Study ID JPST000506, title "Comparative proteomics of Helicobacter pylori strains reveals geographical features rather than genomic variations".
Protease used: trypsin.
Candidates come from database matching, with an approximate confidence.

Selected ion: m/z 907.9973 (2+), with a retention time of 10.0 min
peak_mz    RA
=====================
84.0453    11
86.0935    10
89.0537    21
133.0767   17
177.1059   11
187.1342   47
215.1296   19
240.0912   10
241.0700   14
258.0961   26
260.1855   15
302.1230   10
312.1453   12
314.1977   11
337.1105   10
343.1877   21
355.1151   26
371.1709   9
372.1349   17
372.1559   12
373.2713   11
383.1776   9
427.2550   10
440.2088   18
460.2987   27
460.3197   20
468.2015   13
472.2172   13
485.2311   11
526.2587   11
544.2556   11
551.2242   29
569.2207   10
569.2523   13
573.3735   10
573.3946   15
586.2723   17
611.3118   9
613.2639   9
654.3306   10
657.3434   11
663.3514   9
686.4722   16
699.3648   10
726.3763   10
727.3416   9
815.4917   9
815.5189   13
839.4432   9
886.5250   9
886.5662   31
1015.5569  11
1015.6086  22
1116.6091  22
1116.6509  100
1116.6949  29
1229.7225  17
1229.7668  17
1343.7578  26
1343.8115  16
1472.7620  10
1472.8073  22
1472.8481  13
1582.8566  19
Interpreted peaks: 260.19 = y(2) +IK; 373.27 = y(3) +L; 460.32 = y(4) +S; 573.39 = y(5) +L; 686.47 = y(6) +L; 815.52 = y(7) +E; 886.57 = y(8) +A; 1015.61 = y(9) +E; 1116.65 = y(10) +T; 1229.72 = y(11) +I; 1343.76 = y(12) +N; 1472.81 = y(13) +E; 215.13 = b(2) +TL; 343.19 = b(3) +Q; 586.27 = b(5) +EN; 699.36 = b(6) +I; 1582.86 = y(14)-H2O; 569.25 = b(5)-NH3; 427.26 = int. AELL; 485.23 = int. LQEN; 84.05 = E-H2O immonium; 86.09 = L/I immonium
Peptide candidates:
#1 TLQENITEAELLSLIK | 99%
Modifications: none; Precursor mass error: -13.0 ppm; Intensity explained: 42%; Bonds covered: 13 of 15; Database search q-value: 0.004